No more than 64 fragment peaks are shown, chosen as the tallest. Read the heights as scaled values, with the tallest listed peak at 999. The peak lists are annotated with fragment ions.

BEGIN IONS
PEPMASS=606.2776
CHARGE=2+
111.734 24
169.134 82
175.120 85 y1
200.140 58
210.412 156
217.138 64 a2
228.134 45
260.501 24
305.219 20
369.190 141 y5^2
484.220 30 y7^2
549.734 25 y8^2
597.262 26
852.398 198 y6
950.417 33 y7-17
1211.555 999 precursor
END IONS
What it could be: {"LMDDNYRER": 0.99}
Modified residues: none | Monoisotopic mass: 1210.5401 Da | Error: +0.5 ppm | Intensity explained: 78% | Bond coverage: 5 of 8 | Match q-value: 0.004 | Source protein: PTS system mannose-specific EIIBCA component (manP, O31645) | Species: Bacillus subtilis | Precursor neutral mass: 1210.541 Da

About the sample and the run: Species: Bacillus subtilis subsp. subtilis str. 168. Experimental condition: strain: 168. Protease for the digest: trypsin. The instrument in this experiment was Q Exactive.